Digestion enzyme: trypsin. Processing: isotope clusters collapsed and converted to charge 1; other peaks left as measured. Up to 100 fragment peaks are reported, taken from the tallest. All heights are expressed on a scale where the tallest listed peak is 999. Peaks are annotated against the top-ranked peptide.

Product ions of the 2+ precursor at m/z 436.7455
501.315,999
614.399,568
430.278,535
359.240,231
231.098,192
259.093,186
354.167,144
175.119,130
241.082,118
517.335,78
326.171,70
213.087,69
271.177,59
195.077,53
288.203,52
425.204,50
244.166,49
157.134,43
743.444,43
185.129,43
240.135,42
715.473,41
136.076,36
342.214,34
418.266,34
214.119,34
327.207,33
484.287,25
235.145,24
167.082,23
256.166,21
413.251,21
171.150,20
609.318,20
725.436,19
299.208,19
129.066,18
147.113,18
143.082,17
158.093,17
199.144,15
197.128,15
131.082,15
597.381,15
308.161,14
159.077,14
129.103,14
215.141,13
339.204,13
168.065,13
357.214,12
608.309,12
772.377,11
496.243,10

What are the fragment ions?
143.082,int. AA
157.134,int. IA-CO
158.093,y1-NH3
175.119,y1
185.129,int. IA
214.119,int. AAA
231.098,a2
241.082,b2-H2O
256.166,int. IAA
259.093,b2
271.177,y2-NH3
288.203,y2
342.214,y3-NH3
354.167,b3-H2O
359.240,y3
413.251,y4-NH3
425.204,b4-H2O
430.278,y4
484.287,y5-NH3
496.243,b5-H2O
501.315,y5
614.399,y6
725.436,y7-H2O
743.444,y7

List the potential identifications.
EEIAAAIR (confident)

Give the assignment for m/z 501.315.
m/z 501.315: y5, the last 5 residues (AAAIR), charge 1+.

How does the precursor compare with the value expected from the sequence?
The deviation from the calculated m/z of 436.7454 is +0.1 ppm.

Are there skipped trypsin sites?
Zero.

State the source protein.
Acyl-CoA Delta(11) desaturase-like (LOC113497645, A0A7E5VXI9, Trichoplusia ni), residues 340 to 347.